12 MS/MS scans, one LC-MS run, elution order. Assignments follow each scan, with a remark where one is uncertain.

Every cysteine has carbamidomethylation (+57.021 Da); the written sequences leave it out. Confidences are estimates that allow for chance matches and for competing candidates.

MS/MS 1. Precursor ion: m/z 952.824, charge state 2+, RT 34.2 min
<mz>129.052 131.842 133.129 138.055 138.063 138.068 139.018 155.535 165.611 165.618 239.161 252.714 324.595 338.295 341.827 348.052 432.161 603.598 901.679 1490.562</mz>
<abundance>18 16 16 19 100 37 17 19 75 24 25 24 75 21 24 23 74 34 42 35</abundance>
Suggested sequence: none found

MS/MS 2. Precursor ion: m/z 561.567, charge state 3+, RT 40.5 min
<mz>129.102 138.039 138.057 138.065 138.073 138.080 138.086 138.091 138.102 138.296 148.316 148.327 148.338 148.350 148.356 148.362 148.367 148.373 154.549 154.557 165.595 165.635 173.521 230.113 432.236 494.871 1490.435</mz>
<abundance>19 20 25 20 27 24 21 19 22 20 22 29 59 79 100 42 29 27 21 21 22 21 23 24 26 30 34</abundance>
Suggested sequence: no confident match

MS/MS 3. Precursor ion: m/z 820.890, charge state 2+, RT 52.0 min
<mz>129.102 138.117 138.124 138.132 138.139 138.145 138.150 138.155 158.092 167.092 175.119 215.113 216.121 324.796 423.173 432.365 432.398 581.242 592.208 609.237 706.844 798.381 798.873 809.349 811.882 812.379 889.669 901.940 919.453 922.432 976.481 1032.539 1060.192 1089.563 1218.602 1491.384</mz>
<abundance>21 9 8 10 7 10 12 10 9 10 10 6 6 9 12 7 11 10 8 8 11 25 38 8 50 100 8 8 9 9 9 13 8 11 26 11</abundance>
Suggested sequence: no peptide assigned

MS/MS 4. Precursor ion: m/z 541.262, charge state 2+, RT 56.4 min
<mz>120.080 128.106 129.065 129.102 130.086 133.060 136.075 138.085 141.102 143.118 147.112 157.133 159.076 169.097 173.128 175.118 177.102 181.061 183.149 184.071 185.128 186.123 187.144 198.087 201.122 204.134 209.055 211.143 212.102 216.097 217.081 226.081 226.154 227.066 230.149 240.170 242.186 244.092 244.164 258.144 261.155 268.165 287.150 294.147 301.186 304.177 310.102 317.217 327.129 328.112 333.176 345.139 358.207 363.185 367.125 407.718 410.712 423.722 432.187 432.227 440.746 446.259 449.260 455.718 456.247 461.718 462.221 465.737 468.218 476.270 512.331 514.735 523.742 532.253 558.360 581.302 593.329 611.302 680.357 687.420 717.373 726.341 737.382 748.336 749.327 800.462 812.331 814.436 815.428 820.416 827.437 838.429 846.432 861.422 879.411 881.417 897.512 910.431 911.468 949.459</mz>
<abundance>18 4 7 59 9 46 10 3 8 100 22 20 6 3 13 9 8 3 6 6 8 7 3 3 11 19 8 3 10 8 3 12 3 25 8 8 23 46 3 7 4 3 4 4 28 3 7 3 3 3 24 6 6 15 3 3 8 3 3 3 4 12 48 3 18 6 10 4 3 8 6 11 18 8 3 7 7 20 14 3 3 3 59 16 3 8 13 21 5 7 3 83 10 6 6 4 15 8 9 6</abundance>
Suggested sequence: DQTGSFLGEK
Conf.: good, 95%
Theoretical neutral mass: 1080.5088 Da
Backbone bonds with an ion: 7 of 9
Peak annotations:
y(1): 147.112
y(3): 333.176
y(4): 446.259
y(5): 593.329
y(6): 680.357
y(7): 737.382
y(8): 838.429
b(2): 244.092
b(3): 345.139
y(1)-H2O: 129.102
y(1)-NH3: 130.086
y(2)-H2O: 258.144
y(8)-H2O: 820.416
y(8)-H2O++: 410.712
y(9)-NH3: 949.459
b(2)-H2O: 226.081
b(2)-NH3: 227.066
b(3)-H2O: 327.129
b(3)-NH3: 328.112
a(2): 216.097
prec-H2O++: 532.253
imm. F: 120.080

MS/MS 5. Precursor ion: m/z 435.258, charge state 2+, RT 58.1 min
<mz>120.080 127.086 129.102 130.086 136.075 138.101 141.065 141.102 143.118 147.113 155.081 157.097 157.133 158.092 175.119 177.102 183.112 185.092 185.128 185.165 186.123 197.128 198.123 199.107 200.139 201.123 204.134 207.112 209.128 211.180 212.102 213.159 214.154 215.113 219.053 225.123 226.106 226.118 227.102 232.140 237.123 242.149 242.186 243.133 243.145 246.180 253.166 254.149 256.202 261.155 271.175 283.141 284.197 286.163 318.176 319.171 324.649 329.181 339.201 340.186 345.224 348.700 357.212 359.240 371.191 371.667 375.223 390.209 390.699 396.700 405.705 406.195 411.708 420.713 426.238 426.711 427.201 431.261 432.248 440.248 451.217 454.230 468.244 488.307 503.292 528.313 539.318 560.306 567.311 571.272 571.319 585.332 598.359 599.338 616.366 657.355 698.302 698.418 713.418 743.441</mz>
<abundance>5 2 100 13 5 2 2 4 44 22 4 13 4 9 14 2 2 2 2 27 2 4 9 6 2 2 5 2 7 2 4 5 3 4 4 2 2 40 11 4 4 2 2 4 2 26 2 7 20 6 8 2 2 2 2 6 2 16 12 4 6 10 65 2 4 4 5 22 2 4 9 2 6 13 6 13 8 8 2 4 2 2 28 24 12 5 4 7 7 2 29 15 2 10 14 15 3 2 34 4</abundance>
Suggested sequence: GVPQIEVK
Conf.: good, 90%
Theoretical neutral mass: 868.5018 Da
Backbone bonds with an ion: 6 of 7
Peak annotations:
y(1): 147.113
y(2): 246.180
y(3): 375.223
y(4): 488.307
y(5): 616.366
y(6): 713.418
y(6)++: 357.212
b(2): 157.097
b(3): 254.149
y(1)-NH3: 130.086
y(5)-H2O: 598.359
y(5)-NH3: 599.338
y(6)-NH3++: 348.700
a(2): 129.102
PQI internal: 339.201
QIE internal: 371.191
PQIE internal: 468.244
PQIEV internal: 567.311

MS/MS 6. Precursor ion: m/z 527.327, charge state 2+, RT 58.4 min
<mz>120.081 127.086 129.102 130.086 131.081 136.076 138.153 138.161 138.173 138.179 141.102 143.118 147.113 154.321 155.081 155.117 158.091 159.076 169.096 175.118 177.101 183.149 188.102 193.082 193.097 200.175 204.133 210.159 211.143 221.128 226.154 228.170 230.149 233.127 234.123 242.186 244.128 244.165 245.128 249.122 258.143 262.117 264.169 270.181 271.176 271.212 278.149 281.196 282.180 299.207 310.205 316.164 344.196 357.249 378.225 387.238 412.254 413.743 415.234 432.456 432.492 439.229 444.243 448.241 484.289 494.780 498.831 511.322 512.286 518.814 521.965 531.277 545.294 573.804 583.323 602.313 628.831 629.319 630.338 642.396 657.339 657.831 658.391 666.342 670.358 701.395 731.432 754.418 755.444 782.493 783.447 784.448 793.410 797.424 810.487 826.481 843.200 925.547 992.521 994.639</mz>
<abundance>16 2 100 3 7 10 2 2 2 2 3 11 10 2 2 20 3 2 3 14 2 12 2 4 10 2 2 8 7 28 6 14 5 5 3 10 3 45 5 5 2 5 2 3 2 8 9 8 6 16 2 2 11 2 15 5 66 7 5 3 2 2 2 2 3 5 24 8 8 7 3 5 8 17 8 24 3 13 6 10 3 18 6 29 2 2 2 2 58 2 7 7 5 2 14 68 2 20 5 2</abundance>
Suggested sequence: KVPTDRLPK
Conf.: tentative, 60%
Peak annotations:
y(1): 147.113
y(2): 244.165
y(3): 357.249
y(7): 826.481
y(7)++: 413.743
y(8): 925.547
b(2): 228.170
b(7): 810.487
y(1)-H2O: 129.102
y(1)-NH3: 130.086
y(2)-H2O: 226.154
b(2)-H2O: 210.159
b(2)-NH3: 211.143
a(2): 200.175
a(7): 782.493
prec-NH3++: 518.814
PTDRL internal: 583.323

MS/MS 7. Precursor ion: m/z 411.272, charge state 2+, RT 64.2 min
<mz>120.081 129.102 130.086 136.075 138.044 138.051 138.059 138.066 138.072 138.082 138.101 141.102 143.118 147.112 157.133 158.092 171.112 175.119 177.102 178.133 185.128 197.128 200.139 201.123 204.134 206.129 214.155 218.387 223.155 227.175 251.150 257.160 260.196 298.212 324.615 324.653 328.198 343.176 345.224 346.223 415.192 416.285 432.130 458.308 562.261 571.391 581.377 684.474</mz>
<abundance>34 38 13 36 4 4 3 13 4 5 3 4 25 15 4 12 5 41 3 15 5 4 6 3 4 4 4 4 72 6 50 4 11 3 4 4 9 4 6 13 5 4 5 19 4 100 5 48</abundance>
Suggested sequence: HLLLAVR
Conf.: good, 90%
Theoretical neutral mass: 820.5283 Da
Backbone bonds with an ion: 5 of 6
Peak annotations:
y(1): 175.119
y(3): 345.224
y(4): 458.308
y(5): 571.391
y(6): 684.474
b(2): 251.150
y(1)-NH3: 158.092
y(2)-NH3: 257.160
y(3)-NH3: 328.198
b(3)-H2O: 346.223
a(2): 223.155
AV-CO internal: 143.118
LA-CO internal: 157.133
AV internal: 171.112
LA internal: 185.128
LL internal: 227.175
LLA internal: 298.212

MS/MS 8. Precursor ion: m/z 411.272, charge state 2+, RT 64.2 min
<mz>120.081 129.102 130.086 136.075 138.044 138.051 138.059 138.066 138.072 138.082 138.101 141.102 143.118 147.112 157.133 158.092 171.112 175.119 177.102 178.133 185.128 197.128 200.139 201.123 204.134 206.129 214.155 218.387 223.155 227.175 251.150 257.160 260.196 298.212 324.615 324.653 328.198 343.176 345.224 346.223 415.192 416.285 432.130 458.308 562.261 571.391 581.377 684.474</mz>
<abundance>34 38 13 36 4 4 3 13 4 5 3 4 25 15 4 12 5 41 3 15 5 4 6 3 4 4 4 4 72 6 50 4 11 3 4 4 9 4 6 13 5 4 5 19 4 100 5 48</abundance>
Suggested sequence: HLLLAVR
Conf.: good, 90%
Theoretical neutral mass: 820.5283 Da
Backbone bonds with an ion: 5 of 6
Peak annotations:
y(1): 175.119
y(3): 345.224
y(4): 458.308
y(5): 571.391
y(6): 684.474
b(2): 251.150
y(1)-NH3: 158.092
y(2)-NH3: 257.160
y(3)-NH3: 328.198
b(3)-H2O: 346.223
a(2): 223.155
AV-CO internal: 143.118
LA-CO internal: 157.133
AV internal: 171.112
LA internal: 185.128
LL internal: 227.175
LLA internal: 298.212

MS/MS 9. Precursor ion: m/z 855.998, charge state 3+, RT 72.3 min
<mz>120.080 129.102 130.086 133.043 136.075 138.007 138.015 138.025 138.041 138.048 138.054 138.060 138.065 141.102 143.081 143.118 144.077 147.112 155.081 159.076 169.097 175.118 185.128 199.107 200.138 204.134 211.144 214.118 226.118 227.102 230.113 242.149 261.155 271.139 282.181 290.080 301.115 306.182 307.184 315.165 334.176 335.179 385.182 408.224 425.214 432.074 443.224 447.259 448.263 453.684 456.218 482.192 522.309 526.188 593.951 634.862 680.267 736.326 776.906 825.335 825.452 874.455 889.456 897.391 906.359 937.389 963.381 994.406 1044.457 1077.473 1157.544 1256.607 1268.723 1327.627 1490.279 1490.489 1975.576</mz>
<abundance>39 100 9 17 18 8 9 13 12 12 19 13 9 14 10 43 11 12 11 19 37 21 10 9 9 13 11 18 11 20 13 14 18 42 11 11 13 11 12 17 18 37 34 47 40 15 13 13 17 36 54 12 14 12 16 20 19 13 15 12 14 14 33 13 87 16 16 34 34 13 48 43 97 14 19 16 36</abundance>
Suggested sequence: no reliable match

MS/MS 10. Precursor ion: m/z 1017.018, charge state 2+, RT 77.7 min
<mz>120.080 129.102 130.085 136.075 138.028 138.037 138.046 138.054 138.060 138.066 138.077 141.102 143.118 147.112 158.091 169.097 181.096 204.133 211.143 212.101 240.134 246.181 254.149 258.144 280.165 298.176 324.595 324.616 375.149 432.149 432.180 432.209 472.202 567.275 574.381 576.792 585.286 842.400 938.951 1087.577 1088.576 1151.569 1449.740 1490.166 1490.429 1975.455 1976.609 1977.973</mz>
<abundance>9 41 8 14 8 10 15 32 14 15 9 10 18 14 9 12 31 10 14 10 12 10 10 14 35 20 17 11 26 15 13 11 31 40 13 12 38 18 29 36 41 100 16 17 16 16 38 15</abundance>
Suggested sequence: ATDSPLPTVPGYDM(ox)AGVVVK
Conf.: good, 85%
Theoretical neutral mass: 2032.0187 Da
Backbone bonds with an ion: 6 of 19
Peak annotations:
y(1): 147.112
y(2): 246.181
y(11): 1151.569
b(4): 375.149
b(5): 472.202
b(6): 585.286
y(1)-H2O: 129.102
y(1)-NH3: 130.085
y(11)-CH4SO: 1087.577
b(6)-H2O: 567.275
VPG internal: 254.149
SPL-H2O internal: 280.165
SPL internal: 298.176
imm. Y: 136.075
y(11)-CH4SO isotope: 1088.576

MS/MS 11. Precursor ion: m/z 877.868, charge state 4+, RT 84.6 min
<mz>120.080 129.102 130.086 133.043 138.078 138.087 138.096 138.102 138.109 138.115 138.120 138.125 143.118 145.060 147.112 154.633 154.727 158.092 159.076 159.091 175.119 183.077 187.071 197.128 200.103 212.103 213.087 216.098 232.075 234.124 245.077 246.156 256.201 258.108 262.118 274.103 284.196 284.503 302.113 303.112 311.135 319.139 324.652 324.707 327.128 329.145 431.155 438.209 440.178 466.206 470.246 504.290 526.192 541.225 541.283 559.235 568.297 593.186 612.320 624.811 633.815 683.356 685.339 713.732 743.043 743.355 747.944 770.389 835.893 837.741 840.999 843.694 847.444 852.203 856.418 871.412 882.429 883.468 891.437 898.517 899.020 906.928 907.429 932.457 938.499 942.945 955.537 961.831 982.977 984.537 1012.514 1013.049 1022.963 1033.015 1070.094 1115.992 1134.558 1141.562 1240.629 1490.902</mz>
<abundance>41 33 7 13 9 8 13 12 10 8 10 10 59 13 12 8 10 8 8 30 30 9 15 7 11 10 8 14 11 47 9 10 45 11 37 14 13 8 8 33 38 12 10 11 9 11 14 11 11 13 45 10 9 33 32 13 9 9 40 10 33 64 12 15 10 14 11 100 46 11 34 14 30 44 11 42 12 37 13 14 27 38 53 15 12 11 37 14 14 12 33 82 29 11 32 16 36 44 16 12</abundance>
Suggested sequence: EAQETCSEDAASGECAAAWDEVEELSAAASHAR
Conf.: firm, 99%
Theoretical neutral mass: 3507.4427 Da
Backbone bonds with an ion: 17 of 32
Peak annotations:
y(1): 175.119
y(2): 246.156
y(4): 470.246
y(5): 541.283
y(6): 612.320
y(7): 683.356
y(8): 770.389
y(9): 883.468
y(10): 1012.514
y(11): 1141.562
y(12): 1240.629
y(13)++: 685.339
y(15)++: 835.893
y(16)++: 871.412
y(17)++: 906.928
b(3): 329.145
b(5): 559.235
y(1)-NH3: 158.092
b(2)-H2O: 183.077
b(3)-H2O: 311.135
b(4)-H2O: 440.178
b(5)-H2O: 541.225
ASG internal: 216.098
DAA internal: 258.108
SGE internal: 274.103
CAA internal: 303.112
WDE internal: 431.155
imm. C(cam): 133.043
imm. W: 159.091
y(17)++ isotope: 907.429

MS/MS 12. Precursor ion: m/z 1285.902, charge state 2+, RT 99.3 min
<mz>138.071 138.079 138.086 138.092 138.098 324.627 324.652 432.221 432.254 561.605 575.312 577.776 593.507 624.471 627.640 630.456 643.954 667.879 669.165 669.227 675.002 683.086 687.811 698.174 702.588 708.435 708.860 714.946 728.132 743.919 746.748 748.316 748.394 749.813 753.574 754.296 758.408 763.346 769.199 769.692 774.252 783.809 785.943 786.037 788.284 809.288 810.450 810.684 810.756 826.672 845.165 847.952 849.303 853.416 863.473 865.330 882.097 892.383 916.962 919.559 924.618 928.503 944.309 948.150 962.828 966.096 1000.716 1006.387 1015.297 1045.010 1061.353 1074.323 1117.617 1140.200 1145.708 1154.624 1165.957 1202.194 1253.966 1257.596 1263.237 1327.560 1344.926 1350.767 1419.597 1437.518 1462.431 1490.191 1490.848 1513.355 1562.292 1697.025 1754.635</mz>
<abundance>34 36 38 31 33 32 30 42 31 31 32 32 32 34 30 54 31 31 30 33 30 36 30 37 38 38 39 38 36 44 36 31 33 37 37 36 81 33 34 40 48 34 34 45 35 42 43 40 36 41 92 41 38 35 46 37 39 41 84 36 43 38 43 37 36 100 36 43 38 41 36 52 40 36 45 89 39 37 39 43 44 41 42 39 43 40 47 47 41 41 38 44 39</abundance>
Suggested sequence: no reliable match

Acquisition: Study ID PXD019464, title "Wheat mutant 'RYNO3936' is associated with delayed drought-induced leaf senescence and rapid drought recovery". Sample: Triticum aestivum. Wheat mutant RYNO3936 and its wild-type parent Tugela DN were subjected to water deficit stress and re-watering. Leaf proteomes were compared over time (day 0, 7, 14, 21) by iTRAQ LC-MS. Digestion enzyme: trypsin. Data were collected on Orbitrap Fusion.